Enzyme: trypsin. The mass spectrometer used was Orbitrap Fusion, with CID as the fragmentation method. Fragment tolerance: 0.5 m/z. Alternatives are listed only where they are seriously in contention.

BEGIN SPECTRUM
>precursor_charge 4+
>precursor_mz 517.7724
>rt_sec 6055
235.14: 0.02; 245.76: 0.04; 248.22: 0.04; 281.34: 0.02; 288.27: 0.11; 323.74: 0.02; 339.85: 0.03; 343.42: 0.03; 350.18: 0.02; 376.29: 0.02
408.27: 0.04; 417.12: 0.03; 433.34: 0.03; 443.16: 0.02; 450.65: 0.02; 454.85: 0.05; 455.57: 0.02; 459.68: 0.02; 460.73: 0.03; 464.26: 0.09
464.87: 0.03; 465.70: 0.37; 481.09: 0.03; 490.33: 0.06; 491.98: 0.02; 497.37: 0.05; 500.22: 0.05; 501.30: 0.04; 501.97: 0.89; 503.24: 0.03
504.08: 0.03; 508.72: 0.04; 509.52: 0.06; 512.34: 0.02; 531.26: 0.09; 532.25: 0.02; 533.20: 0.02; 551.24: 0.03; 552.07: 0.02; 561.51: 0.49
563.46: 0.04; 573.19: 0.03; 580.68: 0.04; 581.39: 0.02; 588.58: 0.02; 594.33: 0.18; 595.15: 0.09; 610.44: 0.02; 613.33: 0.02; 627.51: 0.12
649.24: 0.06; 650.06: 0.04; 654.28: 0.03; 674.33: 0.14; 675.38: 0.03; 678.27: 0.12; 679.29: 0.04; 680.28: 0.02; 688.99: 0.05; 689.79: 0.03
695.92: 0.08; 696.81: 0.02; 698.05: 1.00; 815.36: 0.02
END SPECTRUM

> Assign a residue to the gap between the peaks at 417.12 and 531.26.
Gap: 114.14 | Match: asparagine (N) | Residue mass: 114.04

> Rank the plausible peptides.
[+229.1629]-LM[+15.9949]ALPHDVMHFNELR (confidence 0.99)

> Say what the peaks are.
288.27 [y2]; 417.12 [y3]; 464.26 [b10^3]; 465.70 [y11^3]; 490.33 [b2]; 531.26 [y4]; 532.25 [y4 isotope]; 561.51 [b3 or b8^2]; 594.33 [b13^3]; 627.51 [b9^2]; 674.33 [b4]; 675.38 [b4 isotope]; 678.27 [y5]; 679.29 [y5 isotope]; 698.05 [y11^2]